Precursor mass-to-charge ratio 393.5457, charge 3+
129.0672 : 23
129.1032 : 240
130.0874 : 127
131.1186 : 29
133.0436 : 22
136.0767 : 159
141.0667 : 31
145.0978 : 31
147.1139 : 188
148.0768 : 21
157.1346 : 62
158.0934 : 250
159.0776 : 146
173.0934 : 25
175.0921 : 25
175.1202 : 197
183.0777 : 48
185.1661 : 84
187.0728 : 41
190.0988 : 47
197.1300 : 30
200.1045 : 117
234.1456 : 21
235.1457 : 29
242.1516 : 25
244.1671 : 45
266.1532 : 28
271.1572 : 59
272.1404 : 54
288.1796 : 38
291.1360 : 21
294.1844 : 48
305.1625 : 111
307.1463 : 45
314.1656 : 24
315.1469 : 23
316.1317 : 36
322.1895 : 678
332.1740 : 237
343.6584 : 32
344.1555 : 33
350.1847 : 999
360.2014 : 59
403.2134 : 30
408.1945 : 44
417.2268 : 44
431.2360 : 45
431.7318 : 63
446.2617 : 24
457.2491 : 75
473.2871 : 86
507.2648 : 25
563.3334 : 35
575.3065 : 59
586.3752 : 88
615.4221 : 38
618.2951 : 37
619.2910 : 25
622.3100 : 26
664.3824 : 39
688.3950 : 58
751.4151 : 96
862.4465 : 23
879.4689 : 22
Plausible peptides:
  DAIQSTYRPK, 98%
Modified residues: none
Calculated monoisotopic mass: 1177.6091 Da
Matched intensity: 23%
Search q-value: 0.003
Organism: Bombyx mori
Precursor neutral mass: 1177.615 Da
Peak annotations: 147.1139 (y1); 244.1671 (y2); 563.3334 (y4); 664.3824 (y5); 751.4151 (y6); 879.4689 (y7); 187.0728 (b2); 129.1032 (y1-H2O); 130.0874 (y1-NH3); 862.4465 (y7-NH3); 431.2360 (y7-H2O^2); 431.7318 (y7-NH3^2); 159.0776 (a2); 136.0767 (imm. Y)

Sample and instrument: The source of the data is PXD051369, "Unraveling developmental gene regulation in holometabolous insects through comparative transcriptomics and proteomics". The sample is from Bombyx mori. Recorded for this sample: material: whole animal; time: egg, freshly laid (white); stage: egg. Proteins were cut into peptides with trypsin. Mass spectrometer Orbitrap Exploris 480, fragmentation HCD.